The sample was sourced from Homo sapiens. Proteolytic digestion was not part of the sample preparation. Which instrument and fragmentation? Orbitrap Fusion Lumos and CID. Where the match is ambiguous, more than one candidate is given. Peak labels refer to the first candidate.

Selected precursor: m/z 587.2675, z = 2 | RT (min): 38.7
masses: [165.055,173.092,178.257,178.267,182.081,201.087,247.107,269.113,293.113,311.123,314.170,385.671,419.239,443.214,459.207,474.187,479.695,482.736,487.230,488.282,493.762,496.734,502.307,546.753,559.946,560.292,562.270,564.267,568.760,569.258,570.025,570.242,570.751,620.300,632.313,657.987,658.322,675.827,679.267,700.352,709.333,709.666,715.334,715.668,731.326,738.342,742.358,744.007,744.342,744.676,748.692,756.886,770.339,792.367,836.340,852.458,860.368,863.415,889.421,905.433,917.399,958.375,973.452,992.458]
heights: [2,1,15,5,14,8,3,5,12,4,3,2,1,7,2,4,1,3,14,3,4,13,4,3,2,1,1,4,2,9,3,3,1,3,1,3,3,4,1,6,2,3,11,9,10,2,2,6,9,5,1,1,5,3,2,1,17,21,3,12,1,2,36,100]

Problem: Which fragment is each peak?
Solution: y1 (182.081), y2 (311.123), y3 (474.187), y5 (731.326), y6 (860.368), y7 (973.452), y7^2 (487.230), b2 (201.087), b3 (314.170), b4 (443.214), b6 (700.352), b7 (863.415), b8 (992.458), b8^2 (496.734), y2-H2O (293.113), a2 (173.092)

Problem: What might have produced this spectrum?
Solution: AEIEKEYEY, 99%